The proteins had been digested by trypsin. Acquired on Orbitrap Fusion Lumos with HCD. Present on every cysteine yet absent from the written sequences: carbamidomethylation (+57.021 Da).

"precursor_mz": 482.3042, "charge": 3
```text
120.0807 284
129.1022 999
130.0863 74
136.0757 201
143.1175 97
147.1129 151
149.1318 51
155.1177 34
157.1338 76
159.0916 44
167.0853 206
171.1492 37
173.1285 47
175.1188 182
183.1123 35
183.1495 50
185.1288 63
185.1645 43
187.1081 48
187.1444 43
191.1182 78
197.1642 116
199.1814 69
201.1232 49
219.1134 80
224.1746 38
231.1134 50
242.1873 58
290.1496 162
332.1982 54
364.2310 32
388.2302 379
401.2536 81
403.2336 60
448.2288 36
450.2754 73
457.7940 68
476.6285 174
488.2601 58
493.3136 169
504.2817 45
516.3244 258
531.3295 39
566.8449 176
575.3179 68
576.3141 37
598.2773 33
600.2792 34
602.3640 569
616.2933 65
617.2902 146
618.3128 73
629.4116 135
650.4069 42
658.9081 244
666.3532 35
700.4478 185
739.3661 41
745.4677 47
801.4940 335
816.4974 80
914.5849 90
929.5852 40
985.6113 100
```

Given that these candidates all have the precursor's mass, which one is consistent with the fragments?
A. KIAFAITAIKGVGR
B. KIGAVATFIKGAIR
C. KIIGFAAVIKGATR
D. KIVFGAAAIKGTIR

Option A: KIAFAITAIKGVGR. The counts of b and y ions that match are 19 for A, 4 for B, 4 for C and 4 for D.

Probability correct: 0.99
Peak labels: 120.0807: F immonium; 157.1338: internal IA-28; 175.1188: y1; 185.1288: internal IA; 191.1182: internal AF-28; 219.1134: internal AF; 224.1746: b2-18; 242.1873: b2; 290.1496: internal AFA; 332.1982: internal IAF; 364.2310: b7-18(2+); 388.2302: y4; 401.2536: y8(2+); 403.2336: internal IAFA; 457.7940: y9(2+); 476.6285: prec-17(3+); 493.3136: y10(2+); 516.3244: y5; 531.3295: b5; 566.8449: y11(2+); 602.3640: y12(2+); 629.4116: y6; 658.9081: y13(2+); 700.4478: y7; 745.4677: b7; 801.4940: y8; 816.4974: b8; 914.5849: y9; 929.5852: b9; 985.6113: y10